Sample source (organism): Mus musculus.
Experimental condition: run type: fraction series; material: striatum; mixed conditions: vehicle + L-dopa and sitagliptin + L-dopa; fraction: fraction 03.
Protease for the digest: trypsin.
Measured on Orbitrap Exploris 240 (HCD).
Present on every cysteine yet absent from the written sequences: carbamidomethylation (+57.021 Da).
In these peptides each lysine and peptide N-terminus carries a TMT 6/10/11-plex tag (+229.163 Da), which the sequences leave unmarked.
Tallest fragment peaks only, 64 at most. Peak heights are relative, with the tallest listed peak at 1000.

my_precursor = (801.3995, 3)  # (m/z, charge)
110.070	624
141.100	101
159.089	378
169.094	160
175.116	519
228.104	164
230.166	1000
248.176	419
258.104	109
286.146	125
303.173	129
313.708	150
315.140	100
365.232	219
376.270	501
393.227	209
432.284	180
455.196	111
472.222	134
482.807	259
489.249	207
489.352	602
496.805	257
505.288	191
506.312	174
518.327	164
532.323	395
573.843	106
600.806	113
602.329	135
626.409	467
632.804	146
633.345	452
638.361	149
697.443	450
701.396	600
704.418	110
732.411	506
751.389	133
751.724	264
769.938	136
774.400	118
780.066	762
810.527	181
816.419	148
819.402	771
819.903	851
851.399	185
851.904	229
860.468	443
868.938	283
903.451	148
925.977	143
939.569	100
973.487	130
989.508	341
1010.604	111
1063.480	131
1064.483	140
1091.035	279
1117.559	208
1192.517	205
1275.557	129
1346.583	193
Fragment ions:
159.09,imm. W
175.12,y1
230.17,cleaved tag
286.15,y2-NH3
303.17,y2
365.23,a1
393.23,b1
432.28,b3^2+
472.22,y3-NH3
489.25,y3
496.81,b4^2+
506.31,b2
532.32,b5^2+
602.33,y4
701.40,y5
780.07,prec-CH4SO^3+
816.42,y6
851.40,b10^2+
851.90,b10^2+ isotope
903.45,y7
1063.48,y8
1064.48,y8 isotope
1192.52,y9
1275.56,y10-CH4SO
Likeliest peptide: YLKEAM[+15.9949]ECSDVIWQR
How sure: confident, 99%
Modified residues: oxidation on M6; Chemical formula: C100[13C]8H170N24[15N]2O31S2; Calculated monoisotopic mass: 2401.2176 Da; Intensity explained: 38%; Backbone bonds with an ion: 14 of 14; Source protein: LanC-like protein 2 (Lancl2, Q9JJK2); Protein positions: 343-357